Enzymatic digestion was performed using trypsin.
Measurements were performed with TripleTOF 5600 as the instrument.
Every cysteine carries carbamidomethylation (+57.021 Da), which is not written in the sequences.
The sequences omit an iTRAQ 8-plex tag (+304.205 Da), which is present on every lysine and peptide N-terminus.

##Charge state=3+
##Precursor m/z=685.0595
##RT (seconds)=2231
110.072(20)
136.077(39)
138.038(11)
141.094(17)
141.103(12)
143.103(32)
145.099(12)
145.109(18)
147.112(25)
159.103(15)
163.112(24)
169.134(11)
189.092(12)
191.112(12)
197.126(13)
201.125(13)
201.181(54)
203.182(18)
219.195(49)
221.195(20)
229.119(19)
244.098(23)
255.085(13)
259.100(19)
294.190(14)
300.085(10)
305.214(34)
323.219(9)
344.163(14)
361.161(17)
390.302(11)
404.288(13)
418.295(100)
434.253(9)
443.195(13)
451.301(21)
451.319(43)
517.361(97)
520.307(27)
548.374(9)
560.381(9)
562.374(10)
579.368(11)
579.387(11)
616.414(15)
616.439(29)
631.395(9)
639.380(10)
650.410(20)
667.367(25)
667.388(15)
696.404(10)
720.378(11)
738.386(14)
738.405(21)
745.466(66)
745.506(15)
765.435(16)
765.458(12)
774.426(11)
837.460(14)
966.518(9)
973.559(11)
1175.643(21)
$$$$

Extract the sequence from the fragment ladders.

Neutral precursor mass: 2052.157 Da, from m/z 685.0595 at charge 3+.

y series from the C-terminal end, starting value H2O + H+ (19.018):
y1 451.319: +432.301 = K(+304.21)
y2 579.368: +128.049 = Q
y3 650.410: +71.042 = A
y4 765.435: +115.025 = D
MH+ - last y ion: 1287.73 = an unassigned stretch

Starting from a proton (1.007), the b series reads from the N-terminus:
b1 418.295: +417.288 = L/I with the terminal +304.21
b2 517.361: +99.066 = V
b3 616.439: +99.078 = V
b4 745.466: +129.027 = E
b(n) 1175.643: +430.177 = an unassigned stretch

Across the two ladders, b 1175.643 to the complement of y 765.435: 113.09 = L/I

These singly charged ions give only part of the sequence: LVVE(430.177 Da)LDAQK. L stands for leucine or isoleucine, which have the same mass.

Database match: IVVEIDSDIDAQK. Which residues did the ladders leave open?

IDSD weighs 430.170, for the gap of 430.177.
The whole peptide comes to 2052.156 Da, against 2052.157 measured.

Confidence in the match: 99%
Annotation: {"451.319": "y(1)", "579.368": "y(2)", "650.410": "y(3)", "765.435": "y(4)", "418.295": "b(1)", "517.361": "b(2)", "616.439": "b(3)", "745.466": "b(4)", "1175.643": "b(8)", "390.302": "a(1)"}